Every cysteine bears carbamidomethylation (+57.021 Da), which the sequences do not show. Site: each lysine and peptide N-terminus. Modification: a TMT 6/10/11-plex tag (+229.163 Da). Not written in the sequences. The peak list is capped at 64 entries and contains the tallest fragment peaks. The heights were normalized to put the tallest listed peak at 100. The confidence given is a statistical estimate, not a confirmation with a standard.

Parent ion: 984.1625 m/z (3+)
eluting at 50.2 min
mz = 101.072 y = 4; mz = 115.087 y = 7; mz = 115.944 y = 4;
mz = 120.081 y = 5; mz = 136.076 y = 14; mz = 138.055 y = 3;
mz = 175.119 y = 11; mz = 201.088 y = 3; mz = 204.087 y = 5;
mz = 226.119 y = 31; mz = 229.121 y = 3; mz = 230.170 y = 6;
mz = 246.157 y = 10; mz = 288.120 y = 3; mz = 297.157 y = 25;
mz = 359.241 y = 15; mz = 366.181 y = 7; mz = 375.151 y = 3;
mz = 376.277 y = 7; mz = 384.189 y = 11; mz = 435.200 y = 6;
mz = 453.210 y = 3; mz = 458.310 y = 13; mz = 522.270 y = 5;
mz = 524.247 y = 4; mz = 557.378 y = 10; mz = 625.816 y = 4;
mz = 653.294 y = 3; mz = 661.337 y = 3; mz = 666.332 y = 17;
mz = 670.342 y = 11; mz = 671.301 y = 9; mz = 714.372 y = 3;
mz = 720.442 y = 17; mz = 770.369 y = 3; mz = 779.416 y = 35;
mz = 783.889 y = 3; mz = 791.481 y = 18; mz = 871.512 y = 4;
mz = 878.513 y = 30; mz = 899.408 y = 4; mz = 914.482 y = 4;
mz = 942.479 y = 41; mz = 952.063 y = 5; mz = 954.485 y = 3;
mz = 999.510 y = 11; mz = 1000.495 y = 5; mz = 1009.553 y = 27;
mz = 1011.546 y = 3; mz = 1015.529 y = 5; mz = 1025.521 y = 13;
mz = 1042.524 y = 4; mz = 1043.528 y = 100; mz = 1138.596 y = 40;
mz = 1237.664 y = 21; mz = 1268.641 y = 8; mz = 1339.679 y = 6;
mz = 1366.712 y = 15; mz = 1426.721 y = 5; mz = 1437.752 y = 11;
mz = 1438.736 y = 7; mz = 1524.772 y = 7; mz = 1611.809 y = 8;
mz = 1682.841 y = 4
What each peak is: 175.119 is y1, 246.157 is y2, 359.241 is y3, 458.310 is y4, 557.378 is y5, 720.442 is y6, 791.481 is y7, 878.513 is y8, 1009.553 is y9, 1138.596 is y10, 1237.664 is y11, 1366.712 is y12, 1437.752 is y13, 1524.772 is y14, 1611.809 is y15, 1682.841 is y16, 954.485 is y18^2, 666.332 is b4, 779.416 is b5, 942.479 is b6, 1043.528 is b7, 1268.641 is b9, 1339.679 is b10, 1426.721 is b11, 1025.521 is b7-H2O, 914.482 is a6, 1015.529 is a7, 201.088 is internal AE, 226.119 is internal PQ, 229.121 is internal EV, 288.120 is internal SAE, 297.157 is internal PQA, 375.151 is internal SSAE, 384.189 is internal PQAS, 101.072 is immonium Q, 136.076 is immonium Y, 230.170 is intact tag
Assignment: SEGYLYTPQASSAEVEMSAYVVLAR
How sure: almost certain
Close rivals: none
PTMs: only the fixed ones | Formula: C128[13C]4H205N30[15N]O43S | Calculated monoisotopic mass: 2949.4633 Da | Precursor mass error: +0.8 ppm | Matched intensity: 81% | Backbone bonds with an ion: 20 of 24 | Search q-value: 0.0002 | Neutral mass: 2949.466 Da | Order taken from the database: S1-Y4, P8-Q9

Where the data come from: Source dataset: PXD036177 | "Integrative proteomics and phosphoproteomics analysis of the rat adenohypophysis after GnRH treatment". Species of origin: Rattus norvegicus. The sample: material: adenohypophysis; multiplexed conditions: negative control and GnRH (gonadorelin) treated. enzyme=trypsin. Instrument = Q Exactive HF; fragmentation = HCD.